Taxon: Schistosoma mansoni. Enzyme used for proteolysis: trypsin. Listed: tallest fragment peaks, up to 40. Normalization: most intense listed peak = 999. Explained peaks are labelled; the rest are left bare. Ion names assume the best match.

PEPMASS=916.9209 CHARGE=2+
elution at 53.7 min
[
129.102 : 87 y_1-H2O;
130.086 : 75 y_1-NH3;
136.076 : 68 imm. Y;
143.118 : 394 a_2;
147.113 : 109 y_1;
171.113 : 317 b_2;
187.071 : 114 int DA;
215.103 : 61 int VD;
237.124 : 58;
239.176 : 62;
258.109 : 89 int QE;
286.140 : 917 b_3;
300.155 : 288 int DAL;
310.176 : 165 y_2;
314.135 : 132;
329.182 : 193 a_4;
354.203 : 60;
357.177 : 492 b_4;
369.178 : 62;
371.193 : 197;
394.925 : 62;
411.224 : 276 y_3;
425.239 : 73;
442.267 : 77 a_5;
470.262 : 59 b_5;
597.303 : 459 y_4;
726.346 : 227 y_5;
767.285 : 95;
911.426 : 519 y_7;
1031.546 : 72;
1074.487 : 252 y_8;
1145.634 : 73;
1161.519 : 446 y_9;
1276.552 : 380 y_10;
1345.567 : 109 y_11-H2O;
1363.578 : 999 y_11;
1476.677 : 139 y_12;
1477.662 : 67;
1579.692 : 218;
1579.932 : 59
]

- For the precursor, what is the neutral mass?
  From (m/z − 1.00728) × 2 we get 1831.827 Da.

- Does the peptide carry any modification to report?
  The answer is no.

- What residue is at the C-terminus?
  Lysine, K.

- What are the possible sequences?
  AVDALSDSYGQEWTYK - 99%

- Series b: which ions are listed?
  b2, b3, b4 and b5.